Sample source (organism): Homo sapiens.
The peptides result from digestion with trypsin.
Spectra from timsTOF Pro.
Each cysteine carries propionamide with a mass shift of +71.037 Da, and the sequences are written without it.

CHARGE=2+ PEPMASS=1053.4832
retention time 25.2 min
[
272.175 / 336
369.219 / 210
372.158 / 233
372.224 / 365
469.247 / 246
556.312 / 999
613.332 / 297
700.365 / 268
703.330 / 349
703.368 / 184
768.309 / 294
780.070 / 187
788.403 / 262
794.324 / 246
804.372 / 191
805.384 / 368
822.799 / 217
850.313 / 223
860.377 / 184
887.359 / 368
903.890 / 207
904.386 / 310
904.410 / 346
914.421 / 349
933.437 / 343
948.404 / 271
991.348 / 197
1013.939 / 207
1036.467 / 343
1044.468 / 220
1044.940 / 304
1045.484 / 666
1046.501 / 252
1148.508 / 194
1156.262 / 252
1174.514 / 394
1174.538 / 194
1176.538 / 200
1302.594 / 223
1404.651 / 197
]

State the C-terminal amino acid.
The residue is lysine (K).

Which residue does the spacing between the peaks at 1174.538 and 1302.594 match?
The distance between the peaks is 128.056, which fits the residue mass of glutamine (Q), 128.059.

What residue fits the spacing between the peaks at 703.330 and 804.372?
Gap of 101.042 observed, consistent with residue mass 101.048 for threonine (T).

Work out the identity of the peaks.
372.224: y4
556.312: y6 +PS
613.332: y7 +G
700.365: y8 +S
1045.484: y12
1174.538: y13 +E
1302.594: y14 +Q
860.377: y18^2+
903.890: y19^2+ +S
703.330: b7
804.372: b8 +T
1148.508: b11 +QES
369.219: b4-H2O
914.421: b9-H2O
1044.468: precursor-H2O^2+
904.386: y19^2+ iso1

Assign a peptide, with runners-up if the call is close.
LSVSSNDTQESGNSSGPSPGAK, 0.99

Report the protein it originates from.
Brefeldin A-inhibited guanine nucleotide-exchange protein 1 (ARFGEF1, Q9Y6D6), residues 393 to 414.